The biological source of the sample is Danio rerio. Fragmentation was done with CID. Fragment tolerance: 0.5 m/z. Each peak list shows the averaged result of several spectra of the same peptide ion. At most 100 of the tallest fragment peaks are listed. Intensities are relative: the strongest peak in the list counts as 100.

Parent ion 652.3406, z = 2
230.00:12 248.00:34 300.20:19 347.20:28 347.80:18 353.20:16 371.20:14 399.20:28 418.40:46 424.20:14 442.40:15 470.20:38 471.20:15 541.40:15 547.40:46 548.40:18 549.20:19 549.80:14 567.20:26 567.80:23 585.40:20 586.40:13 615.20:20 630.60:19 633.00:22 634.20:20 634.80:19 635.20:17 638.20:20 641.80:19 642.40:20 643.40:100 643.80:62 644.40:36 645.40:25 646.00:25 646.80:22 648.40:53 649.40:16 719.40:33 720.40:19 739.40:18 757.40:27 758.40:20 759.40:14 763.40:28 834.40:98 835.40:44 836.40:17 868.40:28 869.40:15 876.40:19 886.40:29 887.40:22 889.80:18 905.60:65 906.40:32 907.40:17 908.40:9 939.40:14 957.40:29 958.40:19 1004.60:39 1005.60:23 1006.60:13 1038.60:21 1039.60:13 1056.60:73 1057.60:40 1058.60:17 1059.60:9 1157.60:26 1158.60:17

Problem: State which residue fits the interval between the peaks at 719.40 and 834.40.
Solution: The gap amounts to 115.00; the matching residue is aspartate (D) at residue mass 115.03.

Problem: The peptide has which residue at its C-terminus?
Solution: Residue: lysine (K).

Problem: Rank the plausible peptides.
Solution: GIEVADATEAVTK
Reliability: 99%

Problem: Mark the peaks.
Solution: y2 (248.00) | b3 (300.20) | y3 (347.20) | a4 (371.20) | b4 (399.20) | y4 (418.40) | b5 (470.20) | b5 iso1 (471.20) | y5 (547.40) | y5 iso1 (548.40) | b6-H2O or y11++ (567.20) | b6 (585.40) | parent-H2O++ (643.40) | y6 (648.40) | y6 iso1 (649.40) | y7 (719.40) | y7 iso1 (720.40) | b8-H2O (739.40) | b8 (757.40) | y8 (834.40) | y8 iso1 (835.40) | b9-H2O (868.40) | b9-H2O iso1 (869.40) | b9 (886.40) | y9 (905.60) | y9 iso1 (906.40) | b10-H2O (939.40) | b10 (957.40) | b10 iso1 (958.40) | y10 (1004.60) | y10 iso1 (1005.60) | b11-H2O (1038.60) | b11-H2O iso1 (1039.60) | b11 (1056.60) | b11 iso1 (1057.60) | b12 (1157.60) | b12 iso1 (1158.60)